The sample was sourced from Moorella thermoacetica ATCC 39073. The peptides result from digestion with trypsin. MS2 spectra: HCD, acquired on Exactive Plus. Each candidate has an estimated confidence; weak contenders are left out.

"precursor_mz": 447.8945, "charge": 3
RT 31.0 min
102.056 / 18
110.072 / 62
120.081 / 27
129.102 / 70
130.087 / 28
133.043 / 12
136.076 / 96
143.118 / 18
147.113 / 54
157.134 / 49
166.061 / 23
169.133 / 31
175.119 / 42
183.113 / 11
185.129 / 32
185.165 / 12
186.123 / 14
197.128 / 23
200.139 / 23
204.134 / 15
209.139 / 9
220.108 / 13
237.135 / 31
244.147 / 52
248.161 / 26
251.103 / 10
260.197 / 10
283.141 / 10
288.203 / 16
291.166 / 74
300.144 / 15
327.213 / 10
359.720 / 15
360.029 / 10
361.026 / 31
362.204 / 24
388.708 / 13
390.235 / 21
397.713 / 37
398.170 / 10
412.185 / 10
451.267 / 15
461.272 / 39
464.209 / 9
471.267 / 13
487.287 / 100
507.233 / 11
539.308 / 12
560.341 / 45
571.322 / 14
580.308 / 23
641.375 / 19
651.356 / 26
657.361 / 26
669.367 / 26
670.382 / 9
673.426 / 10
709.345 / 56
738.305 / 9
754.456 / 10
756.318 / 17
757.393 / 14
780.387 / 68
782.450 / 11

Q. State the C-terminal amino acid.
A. The residue is lysine (K).

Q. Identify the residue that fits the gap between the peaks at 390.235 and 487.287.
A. The residue mass of proline (P) is 97.053, which matches the gap of 97.052.

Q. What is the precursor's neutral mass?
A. 1340.662 Da [(m/z − 1.00728) × 3].

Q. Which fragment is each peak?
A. 147.113 = y1 | 204.134 = y2 | 291.166 = y3 | 390.235 = y4 | 487.287 = y5 | 244.147 = y5^2 | 186.123 = b2 | 464.209 = b4 | 756.318 = b6 | 129.102 = y1-H2O | 130.087 = y1-NH3 | 283.141 = b3-H2O | 738.305 = b6-H2O | 102.056 = imm(E) | 136.076 = imm(Y)

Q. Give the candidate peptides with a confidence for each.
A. GKDYYEVPVSGK
P(correct): 0.99
Probably co-isolated: GIRPGSTLVVNTK, charge 3, m/z 447.93; its peaks: 248.161 = y2 | 327.213 = b3 | 362.204 = y3 | 461.272 = y4 | 560.341 = y5 | 669.367 = b7 | 673.426 = y6 | 782.450 = b8